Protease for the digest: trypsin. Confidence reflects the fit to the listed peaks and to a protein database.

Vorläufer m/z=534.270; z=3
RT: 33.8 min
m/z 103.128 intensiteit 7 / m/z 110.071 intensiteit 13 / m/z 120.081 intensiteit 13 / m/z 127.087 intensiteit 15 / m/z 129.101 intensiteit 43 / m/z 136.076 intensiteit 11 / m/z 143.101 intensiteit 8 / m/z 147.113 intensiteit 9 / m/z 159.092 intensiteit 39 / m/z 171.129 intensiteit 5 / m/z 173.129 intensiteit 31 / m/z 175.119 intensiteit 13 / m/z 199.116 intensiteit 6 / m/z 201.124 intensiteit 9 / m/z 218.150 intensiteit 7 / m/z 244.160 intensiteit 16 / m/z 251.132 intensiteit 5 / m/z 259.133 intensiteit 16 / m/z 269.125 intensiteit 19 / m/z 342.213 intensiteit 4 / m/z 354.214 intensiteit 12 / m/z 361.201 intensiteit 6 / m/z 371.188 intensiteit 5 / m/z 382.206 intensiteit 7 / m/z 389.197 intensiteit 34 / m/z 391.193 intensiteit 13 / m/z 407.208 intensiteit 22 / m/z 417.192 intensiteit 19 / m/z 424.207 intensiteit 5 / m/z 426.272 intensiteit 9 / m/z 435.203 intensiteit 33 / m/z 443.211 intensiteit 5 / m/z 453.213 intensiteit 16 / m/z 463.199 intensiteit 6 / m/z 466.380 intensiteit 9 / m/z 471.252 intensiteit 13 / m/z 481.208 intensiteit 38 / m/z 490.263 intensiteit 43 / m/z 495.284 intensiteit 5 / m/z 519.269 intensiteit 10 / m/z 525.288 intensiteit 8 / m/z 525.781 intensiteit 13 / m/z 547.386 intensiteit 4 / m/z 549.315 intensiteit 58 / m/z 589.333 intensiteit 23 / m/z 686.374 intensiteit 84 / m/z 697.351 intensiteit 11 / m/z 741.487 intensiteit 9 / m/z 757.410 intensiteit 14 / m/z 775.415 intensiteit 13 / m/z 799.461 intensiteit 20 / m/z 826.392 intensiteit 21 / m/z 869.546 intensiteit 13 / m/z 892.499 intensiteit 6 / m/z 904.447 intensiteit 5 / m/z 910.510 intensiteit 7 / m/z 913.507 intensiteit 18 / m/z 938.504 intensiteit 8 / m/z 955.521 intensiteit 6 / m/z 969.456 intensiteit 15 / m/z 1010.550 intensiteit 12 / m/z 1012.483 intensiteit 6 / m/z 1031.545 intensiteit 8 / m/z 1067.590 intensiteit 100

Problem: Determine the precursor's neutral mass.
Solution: Computed: 1599.788 Da. Method: (m/z − 1.00728) × 3.

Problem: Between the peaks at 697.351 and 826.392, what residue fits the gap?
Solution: The match is glutamate (E): gap 129.041, residue mass 129.043.

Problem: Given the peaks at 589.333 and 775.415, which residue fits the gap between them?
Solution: Delta = 186.082; match: tryptophan (W) (residue mass 186.079).

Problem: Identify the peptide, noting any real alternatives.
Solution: KNLDPEEWVVSER
How sure: near certain, 99%
Other candidates: nothing close

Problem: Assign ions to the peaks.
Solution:
ion	m/z
immonium W	159.092
y1	175.119
y3	391.193
b4	471.252
y4	490.263
y5	589.333
b6	697.351
y6-H2O	757.410
y6	775.415
b7	826.392
y7	904.447
b8	1012.483

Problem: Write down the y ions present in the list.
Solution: y1, y3, y4, y5, y6 and y7.

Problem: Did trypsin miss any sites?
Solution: 1, after K1.

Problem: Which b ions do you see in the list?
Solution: b4, b6, b7 and b8.

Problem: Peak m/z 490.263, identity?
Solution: The signal at m/z 490.263 is annotated y4: the last 4 residues (VSER), charge 1+.